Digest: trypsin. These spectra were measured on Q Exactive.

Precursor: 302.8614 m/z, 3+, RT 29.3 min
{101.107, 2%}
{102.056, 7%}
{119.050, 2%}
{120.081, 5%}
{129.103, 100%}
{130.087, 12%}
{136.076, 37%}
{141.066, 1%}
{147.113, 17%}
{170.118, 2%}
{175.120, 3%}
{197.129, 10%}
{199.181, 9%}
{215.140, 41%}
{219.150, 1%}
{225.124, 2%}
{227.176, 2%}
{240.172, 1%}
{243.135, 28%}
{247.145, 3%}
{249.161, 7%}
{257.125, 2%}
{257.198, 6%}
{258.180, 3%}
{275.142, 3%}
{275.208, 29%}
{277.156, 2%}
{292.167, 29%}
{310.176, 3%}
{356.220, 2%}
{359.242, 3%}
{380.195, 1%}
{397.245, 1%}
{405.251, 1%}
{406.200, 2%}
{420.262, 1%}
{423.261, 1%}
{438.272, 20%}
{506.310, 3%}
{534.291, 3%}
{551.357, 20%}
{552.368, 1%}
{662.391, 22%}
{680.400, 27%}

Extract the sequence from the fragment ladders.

Charge 3+ and m/z 302.8614 put the neutral mass of the precursor at 905.562 Da.

Take water plus a proton (19.018) as the start and read the y series from the C-terminus:
y1 147.113: +128.095 = K
y2 275.208: +128.095 = K
y3 438.272: +163.064 = Y
y4 551.357: +113.085 = L/I
y5 680.400: +129.043 = E
Delta (MH+ - last y): 226.17 = perhaps L/I + L/I

b ladder from the N-terminus, baseline proton = 1.007:
b2 227.176: +226.169 = perhaps L/I + L/I
b3 356.220: +129.044 = E

Together the steps give <gap 226.169>ELYKK, with each open stretch written as its mass. Each L may be isoleucine.

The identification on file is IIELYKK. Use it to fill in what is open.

II weighs 226.168, for the gap of 226.169.
Peptide mass: 905.559 Da (calculated).

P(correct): 99%
Matched peaks: y1 = 147.11 | y2 = 275.21 | y3 = 438.27 | y4 = 551.36 | y5 = 680.40 | y6^2+ = 397.25 | b2 = 227.18 | b3 = 356.22 | y1-H2O = 129.10 | y1-NH3 = 130.09 | y2-H2O = 257.20 | y2-NH3 = 258.18 | y3-H2O = 420.26 | y5-H2O = 662.39 | a2 = 199.18 | int(IE-CO) = 215.14 | int(IE-H2O) = 225.12 | int(IE) = 243.14 | int(LY-CO) = 249.16 | int(LY) = 277.16 | int(YK) = 292.17 | int(LYK) = 405.25 | int(ELY) = 406.20 | int(ELYK) = 534.29 | K immonium = 101.11 | E immonium = 102.06 | Y immonium = 136.08